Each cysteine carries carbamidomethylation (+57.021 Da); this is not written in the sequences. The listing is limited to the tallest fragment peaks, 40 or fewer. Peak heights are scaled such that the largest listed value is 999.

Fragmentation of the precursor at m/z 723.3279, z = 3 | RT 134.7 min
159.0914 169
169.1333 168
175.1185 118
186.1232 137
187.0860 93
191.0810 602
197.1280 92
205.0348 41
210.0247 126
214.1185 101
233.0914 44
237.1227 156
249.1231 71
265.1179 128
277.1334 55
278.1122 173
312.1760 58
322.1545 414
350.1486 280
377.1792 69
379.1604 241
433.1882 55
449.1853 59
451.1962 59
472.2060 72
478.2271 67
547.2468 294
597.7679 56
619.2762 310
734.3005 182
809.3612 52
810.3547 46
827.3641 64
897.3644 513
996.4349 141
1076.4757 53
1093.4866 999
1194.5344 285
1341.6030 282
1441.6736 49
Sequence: YWTYNVFTPVYDFCHR - 99%
Modifications: only the fixed ones
Formula: C104H134N24O26S
Calculated mass: 2166.9622 Da
Mass error: -0.1 ppm
Bond coverage: 12 of 15
Measured neutral mass: 2166.962 Da
Order taken from the database: Y1-W2, Y4-V6
Annotation: 1093.4866 is y8; 897.3644 is y6; 322.1545 is a2; 619.2762 is y4; 547.2468 is y8++; 1194.5344 is y9; 1341.6030 is y10; 350.1486 is b2; 379.1604 is TYN internal; 734.3005 is y5; 278.1122 is YN internal; 159.0914 is W immonium; 169.1333 is PV-CO internal; 237.1227 is TY-CO internal; 996.4349 is y7; 186.1232 is NV-CO internal; 265.1179 is TY internal; 175.1185 is y1; 214.1185 is NV internal; 197.1280 is PV internal; 472.2060 is y3; 249.1231 is FT internal; 377.1792 is YNV internal; 478.2271 is TYNV internal; 827.3641 is b6; 449.1853 is y6++; 451.1962 is b3; 312.1760 is y2; 597.7679 is y9++; 433.1882 is b3-H2O; 809.3612 is b6-H2O

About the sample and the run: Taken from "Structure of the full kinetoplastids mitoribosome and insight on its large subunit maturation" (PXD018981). Species in the dataset: Leishmania tarentolae and Trypanosoma cruzi cruzi. Proteins precipitated in cold ammonium acetate/methanol, digested with trypsin, analysed by nanoLC-MS/MS on a Q Exactive Plus with EASY-nanoLC 1000, label-free. Peptides were generated by digestion with trypsin.